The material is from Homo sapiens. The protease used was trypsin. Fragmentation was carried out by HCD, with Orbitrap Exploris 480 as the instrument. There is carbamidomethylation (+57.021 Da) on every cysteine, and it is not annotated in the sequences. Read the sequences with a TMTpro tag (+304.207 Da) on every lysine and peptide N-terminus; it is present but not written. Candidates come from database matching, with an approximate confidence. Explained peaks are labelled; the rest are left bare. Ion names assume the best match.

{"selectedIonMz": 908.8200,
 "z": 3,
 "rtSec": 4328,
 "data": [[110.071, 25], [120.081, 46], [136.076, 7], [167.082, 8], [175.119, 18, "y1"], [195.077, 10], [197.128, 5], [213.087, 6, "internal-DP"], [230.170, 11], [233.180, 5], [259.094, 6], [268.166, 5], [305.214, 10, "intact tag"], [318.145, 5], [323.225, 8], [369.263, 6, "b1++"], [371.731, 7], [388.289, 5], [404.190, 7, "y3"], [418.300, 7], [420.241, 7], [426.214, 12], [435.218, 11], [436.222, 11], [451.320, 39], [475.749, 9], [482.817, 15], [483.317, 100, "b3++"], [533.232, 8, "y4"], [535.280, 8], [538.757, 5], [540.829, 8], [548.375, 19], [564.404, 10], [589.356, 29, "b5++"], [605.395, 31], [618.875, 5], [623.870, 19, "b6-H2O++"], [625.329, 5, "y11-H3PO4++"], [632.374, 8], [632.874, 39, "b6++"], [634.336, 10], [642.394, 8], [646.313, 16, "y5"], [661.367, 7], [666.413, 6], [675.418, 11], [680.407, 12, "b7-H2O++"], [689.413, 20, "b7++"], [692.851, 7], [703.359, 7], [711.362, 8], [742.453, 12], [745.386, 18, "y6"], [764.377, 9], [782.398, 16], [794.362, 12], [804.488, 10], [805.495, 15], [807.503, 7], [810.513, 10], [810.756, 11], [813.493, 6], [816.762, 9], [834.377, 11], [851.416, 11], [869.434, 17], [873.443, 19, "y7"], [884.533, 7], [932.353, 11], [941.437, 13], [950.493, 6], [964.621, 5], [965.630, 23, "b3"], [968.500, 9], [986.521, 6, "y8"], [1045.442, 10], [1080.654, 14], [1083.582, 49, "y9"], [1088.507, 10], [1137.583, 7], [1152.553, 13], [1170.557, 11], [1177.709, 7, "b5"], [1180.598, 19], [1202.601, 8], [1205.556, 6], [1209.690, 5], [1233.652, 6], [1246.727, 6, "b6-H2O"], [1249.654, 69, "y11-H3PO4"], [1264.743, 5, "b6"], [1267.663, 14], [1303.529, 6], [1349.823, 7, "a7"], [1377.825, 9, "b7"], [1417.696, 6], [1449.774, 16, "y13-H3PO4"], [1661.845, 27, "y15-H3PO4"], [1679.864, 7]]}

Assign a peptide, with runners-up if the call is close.
KLDPDSIPS[+79.9663]PIQVIENDR (almost certain)

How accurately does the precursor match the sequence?
The expected m/z is 908.8203, making the error -0.4 ppm.

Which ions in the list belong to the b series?
b1, b3, b5, b6 and b7.